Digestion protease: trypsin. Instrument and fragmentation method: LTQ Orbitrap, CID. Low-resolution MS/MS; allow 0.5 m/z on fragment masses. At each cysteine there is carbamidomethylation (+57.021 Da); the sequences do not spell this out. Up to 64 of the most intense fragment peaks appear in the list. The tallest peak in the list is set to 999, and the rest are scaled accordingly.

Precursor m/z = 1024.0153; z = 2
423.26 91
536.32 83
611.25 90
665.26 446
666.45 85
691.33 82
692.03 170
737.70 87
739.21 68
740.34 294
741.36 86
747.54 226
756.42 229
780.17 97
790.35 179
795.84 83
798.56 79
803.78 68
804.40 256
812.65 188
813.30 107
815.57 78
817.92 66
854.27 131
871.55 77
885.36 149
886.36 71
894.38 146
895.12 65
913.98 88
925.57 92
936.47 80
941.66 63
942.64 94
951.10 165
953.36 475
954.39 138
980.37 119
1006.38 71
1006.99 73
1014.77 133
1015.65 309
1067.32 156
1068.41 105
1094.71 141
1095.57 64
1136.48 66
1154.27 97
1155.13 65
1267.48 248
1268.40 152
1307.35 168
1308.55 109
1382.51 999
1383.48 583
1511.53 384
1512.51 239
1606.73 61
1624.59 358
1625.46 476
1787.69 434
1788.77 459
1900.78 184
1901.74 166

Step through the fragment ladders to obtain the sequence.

A precursor at m/z 1024.0153 with charge 2+ means a neutral mass of 2046.016 Da.

The y series is read from the C-terminus and starts from water plus a proton (19.018):
y 423.26: +404.24 = an unresolved gap
y 536.32: +113.06 = L/I
y 665.26: +128.94 = E
y 780.17: +114.91 = D
y 980.37: +200.20 = maybe A + E, or L/I + S, or T + V; order not shown
Intact peptide (MH+) less the final y ion: 1066.65 = an unresolved gap

b ladder, read from the N-terminal end, beginning with a proton (1.007):
b 611.25: +610.24 = an unresolved gap
b 740.34: +129.09 = E
b 854.27: +113.93 = N
b 953.36: +99.09 = V
b 1067.32: +113.96 = N
b 1154.27: +86.95 = S
b 1267.48: +113.21 = L/I
b 1382.51: +115.03 = D
b 1511.53: +129.02 = E
b 1624.59: +113.06 = L/I
b 1787.69: +163.10 = Y
b 1900.78: +113.09 = L/I
Remainder from the last b ion to MH+ minus water: 128.23 = K/Q

Putting the steps together: [610.24 Da]ENVNSLDELYL(K/Q). This is not a full sequence. L is written for L/I.

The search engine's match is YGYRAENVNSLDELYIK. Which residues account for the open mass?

610.24 = YGYRA (calculated 610.286)
Total: 2046.006 Da calculated, 2046.016 Da from the precursor.

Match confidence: almost certain
Peak annotations: 423.26 -> y3, 536.32 -> y4, 665.26 -> y5, 780.17 -> y6, 980.37 -> y8, 913.98 -> y15^2+, 942.64 -> y16^2+, 611.25 -> b5, 740.34 -> b6, 854.27 -> b7, 953.36 -> b8, 1067.32 -> b9, 1154.27 -> b10, 1267.48 -> b11, 1382.51 -> b12, 1511.53 -> b13, 756.42 -> b13^2+, 1624.59 -> b14, 1787.69 -> b15, 894.38 -> b15^2+, 1900.78 -> b16, 951.10 -> b16^2+, 936.47 -> b8-17, 1136.48 -> b10-18, 1606.73 -> b14-18, 803.78 -> b14-18^2+, 1014.77 -> precursor-18^2+, 666.45 -> y5 M+1, 741.36 -> b6 M+1, 954.39 -> b8 M+1, 1068.41 -> b9 M+1, 1155.13 -> b10 M+1, 1268.40 -> b11 M+1, 1383.48 -> b12 M+1, 1512.51 -> b13 M+1, 1788.77 -> b15 M+1, 1901.74 -> b16 M+1